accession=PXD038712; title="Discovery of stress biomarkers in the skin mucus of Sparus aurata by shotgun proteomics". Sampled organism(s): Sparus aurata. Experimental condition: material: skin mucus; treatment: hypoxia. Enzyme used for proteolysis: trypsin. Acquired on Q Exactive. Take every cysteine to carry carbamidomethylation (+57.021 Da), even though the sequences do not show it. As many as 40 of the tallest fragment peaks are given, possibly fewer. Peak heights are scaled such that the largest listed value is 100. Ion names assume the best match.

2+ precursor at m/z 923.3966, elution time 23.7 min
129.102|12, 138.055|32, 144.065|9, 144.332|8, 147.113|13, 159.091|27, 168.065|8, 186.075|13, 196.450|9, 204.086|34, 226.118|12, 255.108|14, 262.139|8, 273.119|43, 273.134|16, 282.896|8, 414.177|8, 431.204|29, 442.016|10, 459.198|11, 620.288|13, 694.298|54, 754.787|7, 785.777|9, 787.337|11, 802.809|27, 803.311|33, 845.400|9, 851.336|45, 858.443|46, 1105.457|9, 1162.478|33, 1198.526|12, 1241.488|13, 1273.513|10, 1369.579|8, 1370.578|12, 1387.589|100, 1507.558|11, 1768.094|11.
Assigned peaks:
  147.113 y1
  262.139 y2
  620.288 y5
  1105.457 y9
  1162.478 y10
  1387.589 y12
  694.298 y12 2+
  787.337 y13 2+
  273.119 b3
  459.198 b4
  129.102 y1-H2O
  1273.513 y11-NH3
  1369.579 y12-H2O
  255.108 b3-H2O
  431.204 a4
  226.118 int(PQ)
  159.091 imm. W
  1370.578 y12-H2O iso1
Candidates:
* ASNWPQGSCTHTQEDK [0.90]
PTMs: only the fixed ones | Molecular formula: C75H112N24O29S | Monoisotopic mass: 1844.7748 Da | Error: +2.1 ppm | Bonds covered: 7 of 15 | Observed mass: 1844.779 Da